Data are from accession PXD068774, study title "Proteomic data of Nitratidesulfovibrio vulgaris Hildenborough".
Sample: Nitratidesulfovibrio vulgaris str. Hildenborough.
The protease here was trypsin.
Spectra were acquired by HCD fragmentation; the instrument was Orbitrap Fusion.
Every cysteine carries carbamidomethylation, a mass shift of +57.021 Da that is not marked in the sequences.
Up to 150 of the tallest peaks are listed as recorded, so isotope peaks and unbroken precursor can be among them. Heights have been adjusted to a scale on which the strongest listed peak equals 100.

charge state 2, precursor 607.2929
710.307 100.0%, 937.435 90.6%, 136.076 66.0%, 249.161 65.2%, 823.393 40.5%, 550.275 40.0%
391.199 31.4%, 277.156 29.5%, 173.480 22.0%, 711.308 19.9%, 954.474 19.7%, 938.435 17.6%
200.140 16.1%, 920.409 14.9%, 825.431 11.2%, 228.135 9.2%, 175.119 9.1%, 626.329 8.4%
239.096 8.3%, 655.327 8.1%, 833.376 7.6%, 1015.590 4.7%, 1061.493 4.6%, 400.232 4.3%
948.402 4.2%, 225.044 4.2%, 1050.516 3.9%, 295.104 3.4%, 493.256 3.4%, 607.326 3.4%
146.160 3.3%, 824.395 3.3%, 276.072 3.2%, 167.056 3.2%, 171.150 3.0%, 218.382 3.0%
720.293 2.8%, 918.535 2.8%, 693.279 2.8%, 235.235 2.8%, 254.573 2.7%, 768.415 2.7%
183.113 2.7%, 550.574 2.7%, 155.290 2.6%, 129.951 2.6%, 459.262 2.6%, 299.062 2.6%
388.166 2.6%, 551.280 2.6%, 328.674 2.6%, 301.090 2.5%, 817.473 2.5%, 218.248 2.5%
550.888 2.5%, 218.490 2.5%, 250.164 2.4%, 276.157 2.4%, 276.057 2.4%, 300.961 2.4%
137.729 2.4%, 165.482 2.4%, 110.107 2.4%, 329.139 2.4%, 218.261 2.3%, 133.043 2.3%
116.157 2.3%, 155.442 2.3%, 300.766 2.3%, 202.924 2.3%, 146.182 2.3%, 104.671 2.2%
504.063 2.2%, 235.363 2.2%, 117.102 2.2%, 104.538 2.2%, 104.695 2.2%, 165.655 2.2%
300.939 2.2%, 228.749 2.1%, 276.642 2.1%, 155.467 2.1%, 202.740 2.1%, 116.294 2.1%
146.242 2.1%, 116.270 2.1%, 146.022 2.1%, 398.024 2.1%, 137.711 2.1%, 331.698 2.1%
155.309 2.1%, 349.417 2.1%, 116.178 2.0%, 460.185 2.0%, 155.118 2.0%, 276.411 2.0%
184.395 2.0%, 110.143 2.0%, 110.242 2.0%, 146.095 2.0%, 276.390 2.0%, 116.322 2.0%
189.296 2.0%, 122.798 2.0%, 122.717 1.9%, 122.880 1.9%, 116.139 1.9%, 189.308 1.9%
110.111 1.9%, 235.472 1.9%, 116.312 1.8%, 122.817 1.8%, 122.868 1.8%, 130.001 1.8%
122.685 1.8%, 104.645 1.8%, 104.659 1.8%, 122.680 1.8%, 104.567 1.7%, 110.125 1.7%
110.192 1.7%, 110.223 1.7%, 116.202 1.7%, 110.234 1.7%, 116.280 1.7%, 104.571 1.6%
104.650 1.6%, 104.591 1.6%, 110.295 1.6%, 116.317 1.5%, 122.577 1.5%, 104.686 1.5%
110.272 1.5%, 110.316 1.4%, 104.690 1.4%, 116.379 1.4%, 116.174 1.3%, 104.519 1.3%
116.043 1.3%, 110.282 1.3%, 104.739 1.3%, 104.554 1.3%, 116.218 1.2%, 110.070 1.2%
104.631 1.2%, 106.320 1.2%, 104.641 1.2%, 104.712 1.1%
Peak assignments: 175.119 y1 +R | 493.256 y4 +GNF | 550.275 y5 +G | 710.307 y6 +C | 823.393 y7 +I | 937.435 y8 +N | 1050.516 y9 +L | 277.156 b2 +YL | 391.199 b3 +N | 693.279 y6-17 | 920.409 y8-17 | 249.161 a2 | 200.140 int. LN-28 | 228.135 int. LN | 388.166 int. NIC | 133.043 imm(C(cam)) | 136.076 imm(Y) | 250.164 a2 M+1 | 551.280 y5 M+1 | 711.308 y6 M+1 | 824.395 y7 M+1 | 938.435 y8 M+1
Top candidate: YLNICGGNFR - 0.99
Modified residues: only the fixed ones
Share of listed intensity explained: 63%
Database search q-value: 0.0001
Protein's organism: Nitratidesulfovibrio vulgaris
Observed mass: 1212.571 Da
Order not shown by the fragments: G7-F9